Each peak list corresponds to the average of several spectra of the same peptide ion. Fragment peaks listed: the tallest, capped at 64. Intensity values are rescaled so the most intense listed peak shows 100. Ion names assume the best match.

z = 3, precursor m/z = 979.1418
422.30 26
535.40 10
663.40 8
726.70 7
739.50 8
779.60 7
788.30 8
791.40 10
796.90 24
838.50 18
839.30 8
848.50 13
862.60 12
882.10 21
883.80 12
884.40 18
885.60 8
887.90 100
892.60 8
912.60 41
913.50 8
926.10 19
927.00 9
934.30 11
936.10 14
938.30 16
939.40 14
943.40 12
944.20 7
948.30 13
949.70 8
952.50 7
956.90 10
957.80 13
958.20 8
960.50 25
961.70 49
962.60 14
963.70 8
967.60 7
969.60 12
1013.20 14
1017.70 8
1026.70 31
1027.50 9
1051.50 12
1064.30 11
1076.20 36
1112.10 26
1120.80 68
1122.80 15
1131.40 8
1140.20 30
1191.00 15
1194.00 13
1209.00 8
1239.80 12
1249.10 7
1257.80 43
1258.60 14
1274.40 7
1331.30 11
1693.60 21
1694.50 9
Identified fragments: {"y3 +FQK": 422.30, "y4 +L": 535.40, "y5 +Q": 663.40, "y7 +FQ": 938.30, "y8 +I": 1051.50, "y15++": 848.50, "y16++ +Q": 912.60, "y17++ +V": 961.70, "y18++ +E": 1026.70, "y19++ +V": 1076.20, "y20++ +Q": 1140.20, "y21++ +T": 1191.00, "b8": 884.40, "b9 +E": 1013.20, "b18++": 943.40, "b23++": 1257.80, "y6 or y14++": 791.40, "y24++ or b24++": 1331.30, "b8 13C": 885.60}
Suggested sequence: Q[-17.0265]YPPSTQVEVQNDGAESAIFQQLFQK 0.99
PTMs: cyclisation to pyroglutamate on Q1
Explained intensity: 37%
Order not fixed by the main ion series: Q1-S5, N12-A18, F20-Q21, F24-K26

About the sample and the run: Source organism: Rattus norvegicus. The method of fragmentation was CID. Fragment m/z values are accurate only to about 0.5.